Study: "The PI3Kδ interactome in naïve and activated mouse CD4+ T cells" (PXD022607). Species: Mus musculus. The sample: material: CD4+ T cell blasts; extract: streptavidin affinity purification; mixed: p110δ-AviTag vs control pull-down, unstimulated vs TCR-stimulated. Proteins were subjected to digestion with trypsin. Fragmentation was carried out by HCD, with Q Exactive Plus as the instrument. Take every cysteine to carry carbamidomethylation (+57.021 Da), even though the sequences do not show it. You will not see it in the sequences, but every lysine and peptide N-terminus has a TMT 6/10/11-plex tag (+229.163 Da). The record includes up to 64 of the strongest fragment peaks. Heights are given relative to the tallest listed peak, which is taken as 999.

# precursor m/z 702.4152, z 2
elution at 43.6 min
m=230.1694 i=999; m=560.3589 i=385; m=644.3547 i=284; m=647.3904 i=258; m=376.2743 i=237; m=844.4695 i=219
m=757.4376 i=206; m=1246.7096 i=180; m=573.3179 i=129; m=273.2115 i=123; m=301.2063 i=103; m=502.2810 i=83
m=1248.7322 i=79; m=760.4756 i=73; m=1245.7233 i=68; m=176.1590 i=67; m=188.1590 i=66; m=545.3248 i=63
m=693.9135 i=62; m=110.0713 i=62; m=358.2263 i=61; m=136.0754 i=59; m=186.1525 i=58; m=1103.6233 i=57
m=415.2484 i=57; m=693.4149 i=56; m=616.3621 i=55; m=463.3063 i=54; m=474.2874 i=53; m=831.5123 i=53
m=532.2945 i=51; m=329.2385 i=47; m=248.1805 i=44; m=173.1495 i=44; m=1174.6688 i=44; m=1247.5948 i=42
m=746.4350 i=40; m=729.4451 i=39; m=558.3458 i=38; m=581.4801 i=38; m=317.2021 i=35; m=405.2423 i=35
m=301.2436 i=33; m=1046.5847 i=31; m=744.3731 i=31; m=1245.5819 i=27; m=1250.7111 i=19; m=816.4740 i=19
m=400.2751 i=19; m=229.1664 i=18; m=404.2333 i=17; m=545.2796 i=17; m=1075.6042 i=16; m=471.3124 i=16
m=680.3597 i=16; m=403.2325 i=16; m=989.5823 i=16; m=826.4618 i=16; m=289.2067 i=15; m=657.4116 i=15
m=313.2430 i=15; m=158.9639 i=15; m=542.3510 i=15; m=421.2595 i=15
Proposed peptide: VAASVGNAQ[Deamidated]K (doubtful, 30%); VAASVGN[Deamidated]AQK (doubtful, 10%); VAASVGNAQK picked at isotope +1 (doubtful, 10%)
Precursor neutral mass: 1402.816 Da
Peak assignments (top candidate): whole tag at 230.1694 | a1 at 301.2436 | b1 at 329.2385 | y1 at 376.2743 | b2 at 400.2751 | b3 at 471.3124 | b4 at 558.3458 | b5 at 657.4116 | prec-18^2+ at 693.4149 | prec-18^2+ iso1 at 693.9135 | y9 at 1075.6042